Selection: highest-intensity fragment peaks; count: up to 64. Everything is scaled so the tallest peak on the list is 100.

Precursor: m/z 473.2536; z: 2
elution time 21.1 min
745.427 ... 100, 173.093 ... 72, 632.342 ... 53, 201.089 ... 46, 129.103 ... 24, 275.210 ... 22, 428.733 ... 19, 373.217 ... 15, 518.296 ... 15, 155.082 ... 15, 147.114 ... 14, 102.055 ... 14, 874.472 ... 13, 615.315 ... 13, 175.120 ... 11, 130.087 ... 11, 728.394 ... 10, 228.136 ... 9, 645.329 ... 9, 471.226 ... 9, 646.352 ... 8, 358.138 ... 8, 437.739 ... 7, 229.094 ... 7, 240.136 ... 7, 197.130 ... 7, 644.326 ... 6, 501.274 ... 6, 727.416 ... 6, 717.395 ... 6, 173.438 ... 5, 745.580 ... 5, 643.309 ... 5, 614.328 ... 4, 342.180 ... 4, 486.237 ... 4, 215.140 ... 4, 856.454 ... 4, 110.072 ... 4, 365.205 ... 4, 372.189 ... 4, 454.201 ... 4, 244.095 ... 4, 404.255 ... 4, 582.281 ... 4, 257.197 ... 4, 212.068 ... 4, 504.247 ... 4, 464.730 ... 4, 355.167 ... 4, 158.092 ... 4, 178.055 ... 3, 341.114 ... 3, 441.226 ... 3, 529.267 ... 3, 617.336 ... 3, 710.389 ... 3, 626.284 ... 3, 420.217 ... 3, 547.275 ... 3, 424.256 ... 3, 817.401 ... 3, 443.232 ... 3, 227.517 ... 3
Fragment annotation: 147.114 (y1), 275.210 (y2), 404.255 (y3), 518.296 (y4), 632.342 (y5), 745.427 (y6), 373.217 (y6++), 874.472 (y7), 437.739 (y7++), 201.089 (b2), 129.103 (y1-H2O), 130.087 (y1-NH3), 257.197 (y2-H2O), 501.274 (y4-NH3), 614.328 (y5-H2O), 615.315 (y5-NH3), 727.416 (y6-H2O), 728.394 (y6-NH3), 856.454 (y7-H2O), 428.733 (y7-H2O++), 173.093 (a2), 228.136 (LN internal), 229.094 (NN internal), 244.095 (NE internal), 342.180 (LNN internal), 358.138 (NNE internal), 372.189 (NEK internal), 471.226 (ELNN internal), 486.237 (NNEK internal), 102.055 (imm E)
Leading candidate: AELNNEKK, secure
Modified residues: none
Formula: C39H68N12O15
Calculated mass: 944.4927 Da
Explained intensity: 77%
Backbone bonds with an ion: 7 of 7
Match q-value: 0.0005
Protein match: AP-2 complex subunit beta (AP2B1, P63010)
Location: 20-27
Observed mass: 944.493 Da

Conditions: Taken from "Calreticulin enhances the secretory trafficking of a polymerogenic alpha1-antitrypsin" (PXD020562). The sample was sourced from Homo sapiens. Experimental condition: strain: Huh7.5; material: hepatoma cells; treatment: transfected with eYFP-ATZ; extract: GFP-Trap pull-down of eYFP-ATZ. Proteins were cut into peptides with trypsin. How were the ions fragmented? By HCD.